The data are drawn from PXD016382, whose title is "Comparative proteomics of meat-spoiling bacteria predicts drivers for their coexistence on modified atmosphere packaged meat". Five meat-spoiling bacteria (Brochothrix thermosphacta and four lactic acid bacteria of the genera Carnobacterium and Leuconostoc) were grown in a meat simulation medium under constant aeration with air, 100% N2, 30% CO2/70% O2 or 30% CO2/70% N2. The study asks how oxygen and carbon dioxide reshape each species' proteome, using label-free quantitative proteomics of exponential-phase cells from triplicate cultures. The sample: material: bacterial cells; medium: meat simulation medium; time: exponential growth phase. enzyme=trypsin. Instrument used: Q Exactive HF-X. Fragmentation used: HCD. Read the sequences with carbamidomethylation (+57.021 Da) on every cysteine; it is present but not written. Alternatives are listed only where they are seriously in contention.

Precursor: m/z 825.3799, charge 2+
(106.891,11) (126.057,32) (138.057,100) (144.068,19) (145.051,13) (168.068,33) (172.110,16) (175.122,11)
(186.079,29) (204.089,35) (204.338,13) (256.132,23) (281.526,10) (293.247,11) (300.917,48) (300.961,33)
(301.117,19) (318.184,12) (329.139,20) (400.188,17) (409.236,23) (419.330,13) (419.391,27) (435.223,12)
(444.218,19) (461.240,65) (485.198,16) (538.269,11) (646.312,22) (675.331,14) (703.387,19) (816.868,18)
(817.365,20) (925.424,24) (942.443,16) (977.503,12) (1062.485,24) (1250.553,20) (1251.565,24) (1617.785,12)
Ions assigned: 175.122 = y1, 301.117 = b3, 400.188 = b4, 409.236 = y3, 675.331 = y12(2+), 816.868 = prec-NH3(2+), 817.365 = prec-NH3(2+) 13C, 925.424 = y8, 1062.485 = y9, 1250.553 = y11, 1251.565 = y11 13C
Interpretation: DGQVSTHSEGNEPHR
Estimated confidence: 0.99
PTMs: none
Calculated monoisotopic mass: 1648.7190 Da
Bonds covered: 6 of 14
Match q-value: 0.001
Species: Carnobacterium divergens
Order not shown by the fragments: D1-Q3, S5-T6, S8-E12, P13-H14